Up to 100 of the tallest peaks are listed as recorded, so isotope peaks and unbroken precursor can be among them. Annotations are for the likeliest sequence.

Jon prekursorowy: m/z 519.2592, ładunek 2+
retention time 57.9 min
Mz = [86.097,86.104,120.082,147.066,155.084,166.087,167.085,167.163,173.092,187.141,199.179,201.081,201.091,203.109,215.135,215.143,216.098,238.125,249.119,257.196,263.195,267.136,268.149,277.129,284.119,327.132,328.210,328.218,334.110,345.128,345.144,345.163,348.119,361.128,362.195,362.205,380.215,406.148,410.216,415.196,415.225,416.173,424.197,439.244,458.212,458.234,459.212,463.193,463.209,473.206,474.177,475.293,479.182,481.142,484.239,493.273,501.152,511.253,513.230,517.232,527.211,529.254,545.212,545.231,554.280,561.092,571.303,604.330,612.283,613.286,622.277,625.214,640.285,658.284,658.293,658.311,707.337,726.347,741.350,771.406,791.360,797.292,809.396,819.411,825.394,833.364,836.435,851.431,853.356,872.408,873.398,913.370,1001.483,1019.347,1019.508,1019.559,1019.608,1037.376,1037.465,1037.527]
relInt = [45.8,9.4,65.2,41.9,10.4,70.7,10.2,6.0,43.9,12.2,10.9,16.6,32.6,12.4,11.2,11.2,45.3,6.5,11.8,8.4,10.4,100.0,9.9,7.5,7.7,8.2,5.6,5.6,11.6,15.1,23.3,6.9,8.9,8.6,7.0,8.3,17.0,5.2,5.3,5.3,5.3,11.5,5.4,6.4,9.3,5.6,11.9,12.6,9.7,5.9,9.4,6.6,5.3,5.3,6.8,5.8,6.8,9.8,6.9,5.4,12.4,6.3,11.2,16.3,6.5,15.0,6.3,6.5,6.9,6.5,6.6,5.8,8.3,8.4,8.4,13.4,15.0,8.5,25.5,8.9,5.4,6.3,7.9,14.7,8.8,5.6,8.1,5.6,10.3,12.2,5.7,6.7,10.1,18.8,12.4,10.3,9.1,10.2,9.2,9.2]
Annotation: 166.087 (y1); 267.136 (y2); 380.215 (y3); 201.091 (b2); 416.173 (b4); 545.212 (b5); 658.311 (b6); 771.406 (b7); 872.408 (b8); 249.119 (y2-H2O); 362.205 (y3-H2O); 475.293 (y4-H2O); 604.330 (y5-H2O); 819.411 (y7-H2O); 527.211 (b5-H2O); 640.285 (b6-H2O); 173.092 (a2); 517.232 (a5); 1037.527 (parent); 327.132 (internal-ESQ-H2O); 345.144 (internal-ESQ); 458.234 (internal-SQEL); 86.097 (immonium L/I); 120.082 (immonium F); 873.398 (b8 isotope)
Proposed sequence: AESQELLTF [almost certain]
Modifications: none
Molecular formula: C46H72N10O17
Calculated monoisotopic mass: 1036.5077 Da
Mass error: -3.7 ppm
Observed mass: 1036.504 Da

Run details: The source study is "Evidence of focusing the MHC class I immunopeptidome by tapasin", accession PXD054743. The sample was prepared from Homo sapiens. Sample details: strain: LCL 721.220; material: B-lymphoblast cell line; genotype: HLA-B*44:05 W147A mutant with tapasin; extract: MHC class I immunoaffinity purified peptides, acid eluted; fraction: 3. Protease digestion: not performed. Acquisition instrument: TripleTOF 5600.